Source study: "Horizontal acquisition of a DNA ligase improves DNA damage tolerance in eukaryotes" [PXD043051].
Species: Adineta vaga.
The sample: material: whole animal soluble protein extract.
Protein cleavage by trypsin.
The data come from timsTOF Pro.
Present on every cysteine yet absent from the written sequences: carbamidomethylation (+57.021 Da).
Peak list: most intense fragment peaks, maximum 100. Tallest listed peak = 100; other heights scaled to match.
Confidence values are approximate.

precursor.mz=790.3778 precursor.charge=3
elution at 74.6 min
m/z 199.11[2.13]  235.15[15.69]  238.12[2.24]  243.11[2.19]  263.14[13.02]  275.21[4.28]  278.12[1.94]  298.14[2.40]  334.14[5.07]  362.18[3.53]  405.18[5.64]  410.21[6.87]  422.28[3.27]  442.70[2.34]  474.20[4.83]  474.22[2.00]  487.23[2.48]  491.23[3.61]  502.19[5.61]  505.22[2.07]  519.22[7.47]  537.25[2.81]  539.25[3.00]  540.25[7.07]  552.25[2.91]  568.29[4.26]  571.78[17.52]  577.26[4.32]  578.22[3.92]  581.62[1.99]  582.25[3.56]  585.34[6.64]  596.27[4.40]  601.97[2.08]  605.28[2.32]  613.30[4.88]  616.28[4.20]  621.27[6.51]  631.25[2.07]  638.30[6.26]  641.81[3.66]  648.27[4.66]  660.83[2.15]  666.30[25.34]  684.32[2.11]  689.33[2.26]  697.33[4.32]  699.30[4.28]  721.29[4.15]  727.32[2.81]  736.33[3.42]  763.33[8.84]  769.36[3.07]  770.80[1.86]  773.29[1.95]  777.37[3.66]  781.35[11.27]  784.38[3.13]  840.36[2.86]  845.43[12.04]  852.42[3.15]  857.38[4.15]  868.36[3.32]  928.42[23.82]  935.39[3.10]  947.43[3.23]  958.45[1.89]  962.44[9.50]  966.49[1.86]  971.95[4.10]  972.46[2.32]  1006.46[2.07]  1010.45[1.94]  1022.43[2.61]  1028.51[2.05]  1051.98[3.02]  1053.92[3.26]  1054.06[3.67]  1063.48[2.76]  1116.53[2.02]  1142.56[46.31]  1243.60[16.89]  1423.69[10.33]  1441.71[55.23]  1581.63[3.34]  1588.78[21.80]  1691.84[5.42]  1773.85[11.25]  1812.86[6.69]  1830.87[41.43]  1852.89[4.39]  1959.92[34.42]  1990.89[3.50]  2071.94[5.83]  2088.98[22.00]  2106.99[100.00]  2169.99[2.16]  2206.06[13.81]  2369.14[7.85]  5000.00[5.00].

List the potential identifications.
YVFEGANFPTTPEAMEYFKK
Conf.: 0.99

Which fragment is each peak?
275.21  y2
422.28  y3
585.34  y4
845.43  y6
1142.56  y9
571.78  y9^2
1243.60  y10
1441.71  y12
1588.78  y13
1773.85  y15
1830.87  y16
1959.92  y17
2106.99  y18
2206.06  y19
263.14  b2
410.21  b3
539.25  b4
596.27  b5
781.35  b7
928.42  b8
613.30  y10-H2O^2
1423.69  y12-H2O
1812.86  y16-H2O
971.95  y17-NH3^2
2088.98  y18-H2O
235.15  a2
784.38  p-H2O^3
199.11  internal PT
243.11  internal GAN
298.14  internal PEA
334.14  internal FEG
405.18  internal FEGA

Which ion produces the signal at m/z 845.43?
Ion y6 is the peak at m/z 845.43: the last 6 residues (MEYFKK), charge 1+.

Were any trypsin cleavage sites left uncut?
The peptide has 1, after K19.

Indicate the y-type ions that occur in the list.
y2, y3, y4, y6, y9, y10, y12, y13, y15, y16, y17, y18 and y19.

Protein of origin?
Glutamate dehydrogenase (EDS130_LOCUS12930, A0A815M5X7, Adineta ricciae), residues 343 to 362.